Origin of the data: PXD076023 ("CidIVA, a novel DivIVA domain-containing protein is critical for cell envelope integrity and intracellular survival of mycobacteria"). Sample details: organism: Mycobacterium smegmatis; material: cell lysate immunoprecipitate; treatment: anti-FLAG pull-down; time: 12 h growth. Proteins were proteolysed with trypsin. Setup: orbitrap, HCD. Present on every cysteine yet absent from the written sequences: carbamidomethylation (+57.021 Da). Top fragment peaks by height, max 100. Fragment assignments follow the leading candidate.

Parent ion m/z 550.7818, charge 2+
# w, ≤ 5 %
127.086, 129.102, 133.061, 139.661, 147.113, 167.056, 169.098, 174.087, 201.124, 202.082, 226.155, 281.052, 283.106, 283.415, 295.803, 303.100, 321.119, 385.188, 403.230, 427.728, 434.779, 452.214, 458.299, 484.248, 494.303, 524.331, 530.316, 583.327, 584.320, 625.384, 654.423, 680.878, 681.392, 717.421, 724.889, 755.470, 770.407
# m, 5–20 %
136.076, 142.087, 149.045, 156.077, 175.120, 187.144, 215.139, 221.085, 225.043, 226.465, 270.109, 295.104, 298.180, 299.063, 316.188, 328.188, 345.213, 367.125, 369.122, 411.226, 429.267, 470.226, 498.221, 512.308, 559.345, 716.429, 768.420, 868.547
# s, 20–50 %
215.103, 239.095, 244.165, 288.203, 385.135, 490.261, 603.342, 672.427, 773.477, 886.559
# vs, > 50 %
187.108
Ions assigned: y_1 = 175.120; y_2 = 288.203; y_3 = 403.230; y_4 = 490.261; y_5 = 603.342; y_6 = 716.429; b_3 = 270.109; b_4 = 385.135; b_5 = 498.221; b_4-18 = 367.125; a_5 = 470.226
Best match: (-17.03)-QGTDLLSDIR 0.99
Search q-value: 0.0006
Likely interfering peptide: DVLTITLTPK, 2+, precursor 550.83. Ions: y_1 = 147.113; b_2 = 215.103; y_2 = 244.165; b_3 = 328.188; y_3 = 345.213; y_4 = 458.299; y_5 = 559.345; y_6 = 672.427; y_7 = 773.477; y_8 = 886.559